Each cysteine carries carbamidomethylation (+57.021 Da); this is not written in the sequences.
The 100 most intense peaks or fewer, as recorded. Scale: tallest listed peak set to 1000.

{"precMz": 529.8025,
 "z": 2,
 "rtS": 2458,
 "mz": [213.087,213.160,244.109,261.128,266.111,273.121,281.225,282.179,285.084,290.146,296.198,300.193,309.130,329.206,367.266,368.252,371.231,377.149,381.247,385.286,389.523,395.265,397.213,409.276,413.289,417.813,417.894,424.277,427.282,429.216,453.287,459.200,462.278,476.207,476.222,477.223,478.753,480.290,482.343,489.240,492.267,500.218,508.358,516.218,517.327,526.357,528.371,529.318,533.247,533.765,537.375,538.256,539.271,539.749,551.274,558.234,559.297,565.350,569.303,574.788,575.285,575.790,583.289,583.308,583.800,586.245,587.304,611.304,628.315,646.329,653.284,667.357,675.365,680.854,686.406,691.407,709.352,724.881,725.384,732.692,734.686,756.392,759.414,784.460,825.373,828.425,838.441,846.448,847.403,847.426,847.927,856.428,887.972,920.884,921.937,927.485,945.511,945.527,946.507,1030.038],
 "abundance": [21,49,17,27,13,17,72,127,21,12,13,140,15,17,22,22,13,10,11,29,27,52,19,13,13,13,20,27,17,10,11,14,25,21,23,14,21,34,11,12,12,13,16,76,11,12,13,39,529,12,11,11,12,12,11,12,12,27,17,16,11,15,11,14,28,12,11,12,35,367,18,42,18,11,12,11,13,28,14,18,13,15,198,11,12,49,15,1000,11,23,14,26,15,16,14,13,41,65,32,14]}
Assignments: [(213.16, "b2"), (244.11, "int GW"), (273.12, "y2-NH3"), (282.18, "b3-H2O"), (290.15, "y2"), (300.19, "b3"), (371.23, "int SLLG"), (395.27, "b4-H2O"), (459.20, "y3-NH3"), (476.22, "y3"), (477.22, "y3 13C"), (516.22, "y4-NH3"), (526.36, "b5"), (533.25, "y4"), (628.32, "y5-H2O"), (646.33, "y5"), (759.41, "y6"), (828.43, "y7-H2O"), (846.45, "y7"), (945.51, "y8"), (946.51, "y8 13C")]
Sequence: LVSLLGWDR (high, 99%)
Theoretical neutral mass: 1057.5920 Da
Precursor error: -1.5 ppm
Bond coverage: 7 of 8
Measured neutral mass: 1057.590 Da
Cleavage: one end was not made by the enzyme
Residues whose order the peaks leave open: D8-R9

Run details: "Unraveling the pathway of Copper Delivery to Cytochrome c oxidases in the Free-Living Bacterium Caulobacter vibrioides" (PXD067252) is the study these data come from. Derived from Caulobacter vibrioides NA1000. Experimental condition: strain: NA1000; material: whole cells. Enzymatic digestion was performed using trypsin. Tandem mass spectra were obtained on timsTOF Pro.